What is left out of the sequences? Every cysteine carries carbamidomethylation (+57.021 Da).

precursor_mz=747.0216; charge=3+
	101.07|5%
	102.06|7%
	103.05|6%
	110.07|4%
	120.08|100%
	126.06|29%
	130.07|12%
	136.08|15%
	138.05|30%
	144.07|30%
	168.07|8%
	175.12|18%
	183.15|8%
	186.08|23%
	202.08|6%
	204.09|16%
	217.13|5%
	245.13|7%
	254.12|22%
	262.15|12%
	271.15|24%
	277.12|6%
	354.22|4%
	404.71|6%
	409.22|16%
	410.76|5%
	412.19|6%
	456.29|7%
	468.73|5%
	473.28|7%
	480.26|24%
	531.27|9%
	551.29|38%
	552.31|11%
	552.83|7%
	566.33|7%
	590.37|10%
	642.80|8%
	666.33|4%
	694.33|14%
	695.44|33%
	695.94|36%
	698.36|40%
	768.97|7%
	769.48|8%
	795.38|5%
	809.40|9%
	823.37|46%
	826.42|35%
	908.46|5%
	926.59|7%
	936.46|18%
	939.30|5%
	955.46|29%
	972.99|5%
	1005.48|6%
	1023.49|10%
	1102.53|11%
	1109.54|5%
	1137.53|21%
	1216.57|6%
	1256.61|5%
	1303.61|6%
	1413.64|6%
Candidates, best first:
1. NRPYYELSNFEQFAAFSR [high]
Mods: none
Calculated mass: 2238.0494 Da
Precursor mass error: -2.9 ppm
Matched intensity: 65%
Precursor neutral mass: 2238.043 Da
Residues whose order the peaks leave open: N1-R2, P3-Y4
Fragment matches:
ion	m/z
Q immonium	101.07
E immonium	102.06
F immonium	120.08
Y immonium	136.08
y1	175.12
SN internal	202.08
y2-NH3	245.13
b2-NH3	254.12
y2	262.15
b2	271.15
FE internal	277.12
y7-H2O++	404.71
y3	409.22
b6++	412.19
b7++	468.73
y4	480.26
b4	531.27
y5	551.29
b10++	642.80
a5	666.33
b5	694.33
y6	698.36
a6	795.38
y7-NH3	809.40
b6	823.37
y7	826.42
a7	908.46
b7	936.46
y8	955.46
b8-H2O	1005.48
b8	1023.49
y9	1102.53
a9	1109.54
b9	1137.53
y10	1216.57
y11	1303.61
b11	1413.64

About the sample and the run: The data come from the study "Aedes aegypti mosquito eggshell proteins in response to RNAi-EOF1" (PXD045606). Taxonomy: Aedes aegypti aegypti. Conditions of this sample: material: eggshell from mature ovarian follicles; extract: 6 M guanidine hydrochloride extraction, gel band; time: 4 days after blood meal. Digestion was done with trypsin. The instrument used was Q Exactive Plus.